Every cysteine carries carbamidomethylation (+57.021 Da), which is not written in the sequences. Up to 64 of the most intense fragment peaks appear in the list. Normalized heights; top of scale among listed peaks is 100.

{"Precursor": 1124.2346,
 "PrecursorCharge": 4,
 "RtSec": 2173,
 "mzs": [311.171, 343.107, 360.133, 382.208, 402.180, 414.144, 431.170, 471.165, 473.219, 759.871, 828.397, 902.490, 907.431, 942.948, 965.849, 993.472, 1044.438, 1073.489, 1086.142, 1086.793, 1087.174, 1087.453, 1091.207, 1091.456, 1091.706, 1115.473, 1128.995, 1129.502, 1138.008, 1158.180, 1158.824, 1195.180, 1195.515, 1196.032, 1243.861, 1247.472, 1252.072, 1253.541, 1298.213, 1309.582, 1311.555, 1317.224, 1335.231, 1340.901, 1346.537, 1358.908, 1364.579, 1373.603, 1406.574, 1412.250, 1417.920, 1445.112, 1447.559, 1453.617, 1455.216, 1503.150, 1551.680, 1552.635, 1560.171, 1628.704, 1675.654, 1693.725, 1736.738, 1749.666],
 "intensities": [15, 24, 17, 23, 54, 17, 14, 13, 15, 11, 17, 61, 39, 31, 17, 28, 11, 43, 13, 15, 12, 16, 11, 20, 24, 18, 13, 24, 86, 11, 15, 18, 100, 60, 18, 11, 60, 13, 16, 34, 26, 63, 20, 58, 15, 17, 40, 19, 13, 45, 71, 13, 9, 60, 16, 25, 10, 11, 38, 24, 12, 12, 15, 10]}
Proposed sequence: IQCAAGYEQSEHNVCQDIDECTAGTHNCRADQVCINLR at M+1
Assignment confidence: 90%
Mods: only the fixed ones; Chemical formula: C178H282N60O67S5; From protein: EGF-containing fibulin-like extracellular matrix protein 1 (EFEMP1, Q12805); Observed mass: 4492.909 Da (M+1 peak); Stretches of unproven order: I1-Q2, E8-Q9, S10-E11, G24-T25, N27-D31, Q32-I35, N36-R38
Peak assignments: y20²⁺ at 1195.515, y19²⁺ at 1138.008, y36³⁺ at 1417.920, y33³⁺ at 1317.224, y7 at 902.490, y21²⁺ at 1252.072, y24²⁺ at 1453.617, y34³⁺ at 1340.901, b3 at 402.180, y18²⁺ at 1073.489, b35³⁺ at 1364.579, y15²⁺ at 907.431, y26²⁺ at 1560.171, y22²⁺ at 1309.582, y16²⁺ at 942.948, y17²⁺ at 993.472, y25²⁺ at 1503.150, y19-NH3²⁺ at 1129.502, y27²⁺ at 1628.704, b10-NH3 at 1091.456, y23²⁺ at 1373.603, y31³⁺ at 1243.861, int. QCA at 360.133, y13²⁺ at 828.397, y32³⁺ at 1298.213, b4 at 473.219, y29²⁺ at 1736.738, int. QCAA at 431.170, y19-H2O²⁺ at 1128.995, y27³⁺ at 1086.142, y24-NH3²⁺ at 1445.112, y29³⁺ at 1158.180, y12²⁺ at 759.871, y26-NH3²⁺ at 1551.680

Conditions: Species: Homo sapiens. The peptides come from proteins digested with trypsin. Frag. method: HCD.